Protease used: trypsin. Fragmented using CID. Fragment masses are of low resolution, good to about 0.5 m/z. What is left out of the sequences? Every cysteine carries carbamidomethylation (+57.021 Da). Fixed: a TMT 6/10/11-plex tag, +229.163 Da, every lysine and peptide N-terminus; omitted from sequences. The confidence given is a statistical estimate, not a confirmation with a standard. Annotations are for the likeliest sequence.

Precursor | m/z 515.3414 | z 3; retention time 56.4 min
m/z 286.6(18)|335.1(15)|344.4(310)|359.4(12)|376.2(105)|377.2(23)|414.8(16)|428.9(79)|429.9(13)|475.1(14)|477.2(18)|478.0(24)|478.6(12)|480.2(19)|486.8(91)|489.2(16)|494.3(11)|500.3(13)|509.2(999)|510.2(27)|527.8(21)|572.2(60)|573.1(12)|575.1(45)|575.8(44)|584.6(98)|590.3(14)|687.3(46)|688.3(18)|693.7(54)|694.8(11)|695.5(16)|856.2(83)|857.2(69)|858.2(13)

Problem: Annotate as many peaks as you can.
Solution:
376.2,y1 +K
486.8,b6 2+
584.6,b8 2+ +PV
478.0,b6-H2O 2+
575.8,b8-H2O 2+
509.2,precursor-H2O 3+
377.2,y1 isotope

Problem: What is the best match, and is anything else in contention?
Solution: RFLVLNPVK
Estimated probability: 85%

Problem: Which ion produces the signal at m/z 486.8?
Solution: The peak at m/z 486.8 is the ion b6 2+, which here means the first 6 residues (RFLVLN), charge 2+.

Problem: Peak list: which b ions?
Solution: b6 and b8.